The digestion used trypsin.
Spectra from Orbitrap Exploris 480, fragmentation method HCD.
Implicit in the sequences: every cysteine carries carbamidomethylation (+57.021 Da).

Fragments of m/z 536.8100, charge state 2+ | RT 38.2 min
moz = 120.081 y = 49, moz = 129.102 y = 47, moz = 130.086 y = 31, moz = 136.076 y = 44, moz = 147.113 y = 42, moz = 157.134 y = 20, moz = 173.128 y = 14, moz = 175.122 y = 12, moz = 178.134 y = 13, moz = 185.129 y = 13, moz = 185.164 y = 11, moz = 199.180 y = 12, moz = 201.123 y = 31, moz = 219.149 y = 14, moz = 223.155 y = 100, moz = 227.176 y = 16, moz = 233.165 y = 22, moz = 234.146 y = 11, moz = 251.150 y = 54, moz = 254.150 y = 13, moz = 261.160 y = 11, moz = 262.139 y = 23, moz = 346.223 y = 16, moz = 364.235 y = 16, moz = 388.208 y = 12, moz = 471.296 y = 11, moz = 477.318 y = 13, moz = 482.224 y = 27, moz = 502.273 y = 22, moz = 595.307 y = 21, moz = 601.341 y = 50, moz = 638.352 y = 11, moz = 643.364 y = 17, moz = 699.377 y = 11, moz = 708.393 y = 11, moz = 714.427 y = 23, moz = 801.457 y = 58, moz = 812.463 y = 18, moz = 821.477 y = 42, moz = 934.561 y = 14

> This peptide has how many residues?
It has 9 residues.

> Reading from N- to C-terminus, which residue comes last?
Lysine, written K.

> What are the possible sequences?
IFLNNPNIK - very high

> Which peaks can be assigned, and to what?
  120.081 immonium F
  129.102 y1-18
  147.113 y1
  130.086 y1-17
  233.165 a2
  812.463 y7
  471.296 y4
  261.160 b2
  699.377 b6

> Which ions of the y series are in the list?
y1, y4 and y7.

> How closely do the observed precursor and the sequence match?
We calculate m/z 536.8111, so the error is -2.1 ppm.

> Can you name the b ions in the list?
b2 and b6.

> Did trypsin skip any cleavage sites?
There are none.